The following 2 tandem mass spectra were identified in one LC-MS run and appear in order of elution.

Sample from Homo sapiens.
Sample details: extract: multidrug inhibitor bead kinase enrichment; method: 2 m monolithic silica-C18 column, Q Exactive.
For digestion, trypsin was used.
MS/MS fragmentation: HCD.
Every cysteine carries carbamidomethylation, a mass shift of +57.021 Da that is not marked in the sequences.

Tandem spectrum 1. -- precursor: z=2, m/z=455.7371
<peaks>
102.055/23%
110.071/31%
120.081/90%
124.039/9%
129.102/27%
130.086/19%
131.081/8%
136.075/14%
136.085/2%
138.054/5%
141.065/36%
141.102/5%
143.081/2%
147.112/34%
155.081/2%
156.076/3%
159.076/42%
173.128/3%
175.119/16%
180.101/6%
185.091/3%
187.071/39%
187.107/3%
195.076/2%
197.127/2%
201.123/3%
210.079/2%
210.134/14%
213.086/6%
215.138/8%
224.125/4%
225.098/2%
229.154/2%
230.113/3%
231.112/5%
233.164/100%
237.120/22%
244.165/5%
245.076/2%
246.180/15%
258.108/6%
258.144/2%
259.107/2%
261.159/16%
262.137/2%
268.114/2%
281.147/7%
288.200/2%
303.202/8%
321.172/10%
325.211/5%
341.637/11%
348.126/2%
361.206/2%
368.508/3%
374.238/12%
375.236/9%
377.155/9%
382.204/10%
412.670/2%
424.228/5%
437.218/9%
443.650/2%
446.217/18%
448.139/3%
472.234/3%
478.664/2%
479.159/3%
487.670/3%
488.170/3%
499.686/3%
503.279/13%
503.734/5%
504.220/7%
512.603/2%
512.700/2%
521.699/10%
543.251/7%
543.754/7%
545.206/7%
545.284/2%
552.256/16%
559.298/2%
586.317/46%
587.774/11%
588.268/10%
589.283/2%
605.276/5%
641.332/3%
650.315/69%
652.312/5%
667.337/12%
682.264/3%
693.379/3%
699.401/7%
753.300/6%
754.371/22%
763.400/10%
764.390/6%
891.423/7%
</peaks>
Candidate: FIM[+15.9949]EAGVK
Confidence: 99%
Modified residues: oxidation on M3 | Calculated monoisotopic mass: 909.4630 Da | Precursor error: -3.7 ppm | Measured neutral mass: 909.460 Da
Annotated peaks: [(102.06, "imm E"), (120.08, "imm F"), (129.10, "y1-H2O+"), (130.09, "y1-NH3+"), (147.11, "y1+"), (229.15, "y2-NH3+"), (233.16, "a2+"), (246.18, "y2+"), (261.16, "b2+"), (303.20, "y3+"), (374.24, "y4+"), (382.20, "y7++"), (503.28, "y5+"), (586.32, "y6-CH4SO+"), (650.32, "y6+"), (699.40, "y7-CH4SO+"), (763.40, "y7+")]
Probable co-eluting peptide: GEAPDHSYESLR (3+), giving y1+ 175.12, b2+ 187.07, b3+ 258.11, y2+ 288.20, y3+ 375.24, y5+ 667.34, y6+ 754.37, y7+ 891.42

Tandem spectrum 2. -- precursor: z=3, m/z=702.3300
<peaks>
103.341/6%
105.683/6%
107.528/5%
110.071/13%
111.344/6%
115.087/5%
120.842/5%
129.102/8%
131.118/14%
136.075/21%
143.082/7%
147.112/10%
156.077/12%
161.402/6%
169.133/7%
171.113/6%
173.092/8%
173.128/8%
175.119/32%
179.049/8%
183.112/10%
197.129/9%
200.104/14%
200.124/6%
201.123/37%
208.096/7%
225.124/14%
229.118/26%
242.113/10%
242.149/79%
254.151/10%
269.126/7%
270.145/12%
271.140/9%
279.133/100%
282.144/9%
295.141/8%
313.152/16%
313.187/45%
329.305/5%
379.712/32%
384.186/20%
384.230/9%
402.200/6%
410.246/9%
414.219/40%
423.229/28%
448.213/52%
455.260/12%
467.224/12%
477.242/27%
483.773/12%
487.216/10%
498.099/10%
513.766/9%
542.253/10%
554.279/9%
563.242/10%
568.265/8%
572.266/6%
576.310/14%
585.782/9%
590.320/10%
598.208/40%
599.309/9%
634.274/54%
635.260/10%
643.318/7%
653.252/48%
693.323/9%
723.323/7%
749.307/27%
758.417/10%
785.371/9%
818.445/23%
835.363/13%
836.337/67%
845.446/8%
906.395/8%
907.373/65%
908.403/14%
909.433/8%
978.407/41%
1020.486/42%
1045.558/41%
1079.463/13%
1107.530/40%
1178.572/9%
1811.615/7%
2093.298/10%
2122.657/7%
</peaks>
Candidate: IQAAASTPTNATAASDAN[+0.9840]TGDR
Confidence: 99%
Modified residues: deamidation on N18 | Calculated monoisotopic mass: 2103.9669 Da | Precursor error: +0.6 ppm | Measured neutral mass: 2103.968 Da
Annotated peaks: [(175.12, "y1+"), (225.12, "b2-NH3+"), (242.15, "b2+"), (271.14, "QAA internal"), (295.14, "PTN-H2O internal"), (313.15, "PTN internal"), (313.19, "b3+"), (384.19, "PTNA internal"), (384.23, "b4+"), (448.21, "y4+"), (455.26, "b5+"), (563.24, "y5+"), (634.27, "y6+"), (749.31, "y7+"), (836.34, "y8+"), (907.37, "y9+"), (978.41, "y10+"), (1079.46, "y11+")]